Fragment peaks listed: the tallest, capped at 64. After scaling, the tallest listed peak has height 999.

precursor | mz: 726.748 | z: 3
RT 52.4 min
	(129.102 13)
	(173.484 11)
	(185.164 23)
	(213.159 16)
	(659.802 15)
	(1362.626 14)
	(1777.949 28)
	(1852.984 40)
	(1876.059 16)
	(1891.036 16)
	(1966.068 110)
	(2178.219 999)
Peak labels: 1852.984 is y(16) | 1966.068 is y(17) | 213.159 is b(2) | 1876.059 is b(16) | 1777.949 is y(15)-H2O | 185.164 is a(2) | 2178.219 is prec
Candidate: VLLGETGKEKLPRYYKNIG
P(correct): 0.60
Close rivals: something unlisted 0.40

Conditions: Taxon: Homo sapiens. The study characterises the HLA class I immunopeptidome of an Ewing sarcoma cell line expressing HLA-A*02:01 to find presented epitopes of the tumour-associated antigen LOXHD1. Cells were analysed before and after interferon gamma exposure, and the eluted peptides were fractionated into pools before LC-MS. The sample: run type: fraction series; strain: SK-N-MC expressing HLA-A*02:01; material: cells; health: Ewing sarcoma; treatment: untreated; extract: HLA class I peptides (bb7.2 immunoprecipitation); fraction: 10. Digestion: none; peptides measured without protease treatment. Spectra from Orbitrap Fusion.